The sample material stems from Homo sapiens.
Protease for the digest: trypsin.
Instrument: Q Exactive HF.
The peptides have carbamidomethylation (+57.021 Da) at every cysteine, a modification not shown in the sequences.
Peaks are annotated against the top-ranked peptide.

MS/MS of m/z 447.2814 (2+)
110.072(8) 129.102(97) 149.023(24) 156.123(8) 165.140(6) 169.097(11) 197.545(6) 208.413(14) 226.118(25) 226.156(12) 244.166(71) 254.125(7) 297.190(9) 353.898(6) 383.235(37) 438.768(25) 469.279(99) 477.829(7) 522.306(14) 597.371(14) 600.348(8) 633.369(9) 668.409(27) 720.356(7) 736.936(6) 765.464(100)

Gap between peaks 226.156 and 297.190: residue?
Measured gap 71.034 versus residue mass 71.037: a match to alanine (A).

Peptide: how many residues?
The peptide is 8 residues long.

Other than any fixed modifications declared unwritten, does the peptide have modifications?
Negative.

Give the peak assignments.
244.166 (y2 +PK) | 469.279 (y4 +PQ) | 597.371 (y5 +K) | 668.409 (y6 +A) | 765.464 (y7 +P) | 383.235 (y7²⁺) | 226.156 (b2 +KP) | 297.190 (b3 +A) | 129.102 (y1-H2O) | 633.369 (b6-NH3) | 438.768 (precursor-NH3²⁺) | 169.097 (internal-PA) | 226.118 (internal-PQ) | 522.306 (internal-PAKPQ)

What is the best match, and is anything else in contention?
KPAKPQPK, probability 99%

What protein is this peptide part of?
YTH domain-containing family protein 1 (YTHDF1, Q9BYJ9), residues 240 to 247 (not unique: other genes encoding it, 1).

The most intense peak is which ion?
Identity of m/z 765.464: y7 - the last 7 residues (PAKPQPK), charge 1+.

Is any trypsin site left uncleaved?
Missed cleavages: none.

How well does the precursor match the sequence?
The m/z calculates to 447.2820, so the error is -1.3 ppm.